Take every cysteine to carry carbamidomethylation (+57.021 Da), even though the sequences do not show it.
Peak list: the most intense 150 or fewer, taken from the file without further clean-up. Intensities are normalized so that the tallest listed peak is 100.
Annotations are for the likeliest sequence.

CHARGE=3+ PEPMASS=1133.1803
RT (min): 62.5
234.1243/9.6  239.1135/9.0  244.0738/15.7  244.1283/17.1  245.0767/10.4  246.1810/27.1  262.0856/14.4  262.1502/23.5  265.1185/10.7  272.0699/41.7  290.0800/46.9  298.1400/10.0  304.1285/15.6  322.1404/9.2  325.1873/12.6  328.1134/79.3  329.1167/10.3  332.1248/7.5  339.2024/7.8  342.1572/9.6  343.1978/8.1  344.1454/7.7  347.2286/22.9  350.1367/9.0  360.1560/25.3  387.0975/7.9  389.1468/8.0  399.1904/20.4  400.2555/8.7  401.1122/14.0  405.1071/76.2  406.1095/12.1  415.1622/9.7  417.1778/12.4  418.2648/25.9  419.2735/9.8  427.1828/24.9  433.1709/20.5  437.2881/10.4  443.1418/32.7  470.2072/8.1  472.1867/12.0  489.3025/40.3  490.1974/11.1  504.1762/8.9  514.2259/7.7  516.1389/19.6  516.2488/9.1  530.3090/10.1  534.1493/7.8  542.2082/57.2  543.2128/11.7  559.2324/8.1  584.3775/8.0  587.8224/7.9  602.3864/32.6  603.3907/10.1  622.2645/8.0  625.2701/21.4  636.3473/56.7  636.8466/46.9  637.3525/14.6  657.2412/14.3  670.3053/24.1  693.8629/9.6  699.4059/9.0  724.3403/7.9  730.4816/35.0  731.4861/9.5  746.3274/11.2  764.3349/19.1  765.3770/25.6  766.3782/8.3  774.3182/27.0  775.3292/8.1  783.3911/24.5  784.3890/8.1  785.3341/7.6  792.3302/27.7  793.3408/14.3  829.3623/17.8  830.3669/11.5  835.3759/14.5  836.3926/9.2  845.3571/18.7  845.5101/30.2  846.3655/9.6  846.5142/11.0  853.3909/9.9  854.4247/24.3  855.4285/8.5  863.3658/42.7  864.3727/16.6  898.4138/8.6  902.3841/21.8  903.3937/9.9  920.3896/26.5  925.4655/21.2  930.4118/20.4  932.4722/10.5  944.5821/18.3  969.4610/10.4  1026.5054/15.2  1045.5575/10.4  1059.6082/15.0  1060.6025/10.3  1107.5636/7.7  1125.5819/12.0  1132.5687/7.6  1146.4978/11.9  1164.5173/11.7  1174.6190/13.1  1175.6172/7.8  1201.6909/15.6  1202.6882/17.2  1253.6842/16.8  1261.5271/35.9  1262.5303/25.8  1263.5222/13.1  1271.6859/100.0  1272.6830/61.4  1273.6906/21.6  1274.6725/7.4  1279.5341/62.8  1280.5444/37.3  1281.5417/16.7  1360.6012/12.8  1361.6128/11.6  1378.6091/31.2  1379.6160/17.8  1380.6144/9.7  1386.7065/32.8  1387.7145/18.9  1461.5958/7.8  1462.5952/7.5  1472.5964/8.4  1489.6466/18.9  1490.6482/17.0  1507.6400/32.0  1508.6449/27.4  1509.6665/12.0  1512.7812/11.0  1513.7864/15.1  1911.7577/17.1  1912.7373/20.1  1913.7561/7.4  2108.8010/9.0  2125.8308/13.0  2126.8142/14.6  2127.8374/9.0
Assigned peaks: 244.1283 (DK internal), 245.0767 (ED internal), 246.1810 (y2), 262.0856 (EC-28 internal), 265.1185 (YT internal), 272.0699 (EC-18 internal), 290.0800 (EC internal), 322.1404 (a3), 328.1134 (DPD internal), 329.1167 (DPD internal iso1), 332.1248 (b3-18), 342.1572 (GFH internal), 343.1978 (VDK internal), 344.1454 (DVE internal), 347.2286 (y3), 350.1367 (b3), 360.1560 (PFD internal), 387.0975 (CED-18 internal), 389.1468 (VEC internal), 400.2555 (y4-18), 405.1071 (CED internal), 406.1095 (CED internal iso1), 417.1778 (GPFD internal), 418.2648 (y4), 427.1828 (DVDP internal), 433.1709 (b4-18), 443.1418 (DPDD internal), 489.3025 (y5), 490.1974 (b5-18), 504.1762 (DVEC internal), 530.3090 (y10^2+), 534.1493 (ECED internal), 542.2082 (PDDVD internal), 543.2128 (PDDVD internal iso1), 584.3775 (y6-18), 587.8224 (y11^2+), 602.3864 (y6), 603.3907 (y6 iso1), 636.3473 (y12^2+), 636.8466 (y12^2+ iso1), 637.3525 (y12^2+ iso2), 670.3053 (PDDVDK internal), 693.8629 (y13^2+), 730.4816 (y7), 731.4861 (y7 iso1), 764.3349 (a7), 774.3182 (b7-18), 792.3302 (b7), 793.3408 (b7 iso1), 835.3759 (a8), 845.3571 (b8-18), 845.5101 (y8), 846.3655 (b8-18 iso1), 846.5142 (y8 iso1), 863.3658 (b8), 864.3727 (b8 iso1), 902.3841 (b9-18), 903.3937 (b9-18 iso1), 920.3896 (b9), 944.5821 (y9), 1059.6082 (y10), 1060.6025 (y10 iso1), 1146.4978 (b11-18), 1164.5173 (b11), 1174.6190 (y11), 1175.6172 (y11 iso1), 1253.6842 (y12-18), 1261.5271 (b12-18), 1262.5303 (b12-18 iso1), 1271.6859 (y12), 1272.6830 (y12 iso1), 1273.6906 (y12 iso2), 1279.5341 (b12), 1280.5444 (b12 iso1), 1281.5417 (b12 iso2), 1360.6012 (b13-18), 1361.6128 (b13-18 iso1), 1378.6091 (b13), 1379.6160 (b13 iso1), 1380.6144 (b13 iso2), 1386.7065 (y13), 1387.7145 (y13 iso1), 1489.6466 (b14-18), 1490.6482 (b14-18 iso1), 1507.6400 (b14), 1508.6449 (b14 iso1), 1911.7577 (b17), 2125.8308 (b19)
Proposed peptides:
#1 EGYTGFHAGPFDVECEDVDPDDVDKLAATVK selected as M+1 (fairly confident)
Molecular formula: C148H218N36O54S
Intensity explained: 72%
Cleavages seen: 21 of 30

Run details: Proteins were subjected to digestion with trypsin. Tandem mass spectra were obtained by HCD.